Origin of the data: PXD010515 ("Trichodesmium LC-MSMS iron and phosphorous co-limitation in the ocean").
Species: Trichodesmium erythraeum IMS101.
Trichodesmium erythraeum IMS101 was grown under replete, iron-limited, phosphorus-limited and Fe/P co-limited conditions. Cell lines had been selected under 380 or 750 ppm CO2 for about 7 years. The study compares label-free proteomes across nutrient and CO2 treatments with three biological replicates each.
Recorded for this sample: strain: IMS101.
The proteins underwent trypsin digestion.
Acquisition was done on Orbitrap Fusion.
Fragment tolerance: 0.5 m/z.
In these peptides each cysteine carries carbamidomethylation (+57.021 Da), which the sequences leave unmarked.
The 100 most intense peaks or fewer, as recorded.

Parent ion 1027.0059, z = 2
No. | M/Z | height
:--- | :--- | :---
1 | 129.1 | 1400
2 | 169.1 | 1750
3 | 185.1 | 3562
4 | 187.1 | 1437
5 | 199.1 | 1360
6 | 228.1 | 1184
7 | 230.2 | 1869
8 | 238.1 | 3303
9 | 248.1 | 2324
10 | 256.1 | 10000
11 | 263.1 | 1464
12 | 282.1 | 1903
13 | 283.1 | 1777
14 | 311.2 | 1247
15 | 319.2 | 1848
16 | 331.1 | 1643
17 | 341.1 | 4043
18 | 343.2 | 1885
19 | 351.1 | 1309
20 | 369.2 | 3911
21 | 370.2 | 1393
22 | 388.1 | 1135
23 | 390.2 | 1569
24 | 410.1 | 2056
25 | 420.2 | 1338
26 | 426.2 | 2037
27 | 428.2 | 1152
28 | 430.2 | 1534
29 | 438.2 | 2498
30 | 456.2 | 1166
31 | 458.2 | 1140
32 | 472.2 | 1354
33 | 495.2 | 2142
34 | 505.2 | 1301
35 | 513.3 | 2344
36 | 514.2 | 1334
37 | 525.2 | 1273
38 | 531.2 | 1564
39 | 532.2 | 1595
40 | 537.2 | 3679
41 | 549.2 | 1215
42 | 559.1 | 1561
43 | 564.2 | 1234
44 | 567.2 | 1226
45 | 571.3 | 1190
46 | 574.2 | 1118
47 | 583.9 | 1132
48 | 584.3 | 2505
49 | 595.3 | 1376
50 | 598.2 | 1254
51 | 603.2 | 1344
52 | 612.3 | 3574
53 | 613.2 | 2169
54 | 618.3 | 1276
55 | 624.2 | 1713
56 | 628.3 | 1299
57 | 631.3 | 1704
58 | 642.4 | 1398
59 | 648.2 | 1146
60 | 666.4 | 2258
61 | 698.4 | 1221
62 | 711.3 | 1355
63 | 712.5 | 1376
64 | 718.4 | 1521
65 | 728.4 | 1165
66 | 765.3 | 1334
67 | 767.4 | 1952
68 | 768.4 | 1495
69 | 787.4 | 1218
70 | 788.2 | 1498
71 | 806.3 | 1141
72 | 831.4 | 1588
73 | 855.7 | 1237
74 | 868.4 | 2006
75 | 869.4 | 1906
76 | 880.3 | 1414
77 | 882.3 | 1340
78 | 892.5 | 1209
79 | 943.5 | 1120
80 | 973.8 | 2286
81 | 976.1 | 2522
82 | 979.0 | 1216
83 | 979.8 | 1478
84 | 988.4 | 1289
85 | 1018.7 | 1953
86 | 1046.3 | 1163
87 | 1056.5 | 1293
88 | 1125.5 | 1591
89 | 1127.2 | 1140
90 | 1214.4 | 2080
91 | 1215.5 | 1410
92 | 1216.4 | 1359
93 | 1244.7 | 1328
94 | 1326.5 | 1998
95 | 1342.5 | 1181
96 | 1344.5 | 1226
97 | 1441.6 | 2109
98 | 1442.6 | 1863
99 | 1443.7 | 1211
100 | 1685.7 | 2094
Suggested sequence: SPALSGVVQCWTTEFAATK
Chance of being right: 99%
Bonds covered: 15 of 18
Protein: Beta-ketoacyl synthase (Tery_3819, Q10Y11)
Organism: Trichodesmium erythraeum
Neutral mass: 2051.997 Da
Peak annotations:
| m/z | ion |
|---|---|
| 256.1 | b3 |
| 341.1 | a4 |
| 369.2 | b4 |
| 537.2 | y5 |
| 612.3 | b7 |
| 185.1 | b2 |
| 238.1 | b3-H2O |
| 584.3 | a7 |
| 438.2 | b5-H2O |
| 513.3 | b6 |
| 248.1 | y2 |
| 666.4 | y6 |
| 495.2 | b6-H2O |
| 1441.6 | y12 |
| 1214.4 | y10 |
| 868.4 | y8 |
| 767.4 | y7 |
| 1442.6 | y12 13C |
| 319.2 | y3 |
| 390.2 | y4 |
| 1215.5 | y10 13C |
| 129.1 | y1-H2O |
| 370.2 | b4 13C |
| 711.3 | b8 |
| 351.1 | b4-H2O |
| 228.1 | a3 |
| 1342.5 | y11 |
| 456.2 | b5 |
| 428.2 | a5 |
| 648.2 | y6-H2O |